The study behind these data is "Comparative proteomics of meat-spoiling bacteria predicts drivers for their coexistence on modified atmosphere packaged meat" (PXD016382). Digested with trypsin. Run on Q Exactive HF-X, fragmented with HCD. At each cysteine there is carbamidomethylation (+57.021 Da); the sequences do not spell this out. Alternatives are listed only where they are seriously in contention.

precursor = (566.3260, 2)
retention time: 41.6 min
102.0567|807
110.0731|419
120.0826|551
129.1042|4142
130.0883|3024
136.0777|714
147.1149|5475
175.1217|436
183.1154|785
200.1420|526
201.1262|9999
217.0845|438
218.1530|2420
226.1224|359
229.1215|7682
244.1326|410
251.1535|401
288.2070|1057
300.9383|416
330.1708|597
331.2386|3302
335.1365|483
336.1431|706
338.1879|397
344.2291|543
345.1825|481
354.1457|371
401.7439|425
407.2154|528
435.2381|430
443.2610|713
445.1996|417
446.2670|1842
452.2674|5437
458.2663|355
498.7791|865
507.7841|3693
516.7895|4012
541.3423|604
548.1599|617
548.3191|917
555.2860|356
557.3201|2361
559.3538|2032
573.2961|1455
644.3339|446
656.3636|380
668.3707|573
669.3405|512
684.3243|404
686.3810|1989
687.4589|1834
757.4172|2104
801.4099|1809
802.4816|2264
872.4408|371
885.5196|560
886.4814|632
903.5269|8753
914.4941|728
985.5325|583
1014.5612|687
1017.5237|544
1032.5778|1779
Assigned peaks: 147.11 = y1 +K, 218.15 = y2 +A, 331.24 = y3 +L, 446.27 = y4 +D, 559.35 = y5 +I, 344.23 = y6++ +K, 802.48 = y7 +D, 401.74 = y7++, 903.53 = y8 +T, 452.27 = y8++, 1032.58 = y9 +E, 516.79 = y9++, 229.12 = b2 +VE, 330.17 = b3 +T, 445.20 = b4 +D, 573.30 = b5 +K, 686.38 = b6 +I, 801.41 = b7 +D, 914.49 = b8 +L, 985.53 = b9 +A, 129.10 = y1-H2O, 130.09 = y1-NH3, 200.14 = y2-H2O, 541.34 = y5-H2O, 885.52 = y8-H2O, 443.26 = y8-H2O++, 1014.56 = y9-H2O, 507.78 = y9-H2O++, 555.29 = b5-H2O, 668.37 = b6-H2O, 201.13 = a2, 557.32 = precursor-H2O++, 217.08 = internal-TD, 244.13 = internal-DK, 345.18 = internal-TDK, 458.27 = internal-TDKI, 102.06 = imm(E)
Call: VETDKIDLAK
Assignment confidence: secure, 99%
Molecular formula: C49H86N12O18; Calculated monoisotopic mass: 1130.6183 Da; Precursor error: +16.9 ppm; Explained intensity: 82%; Residues whose order the peaks leave open: none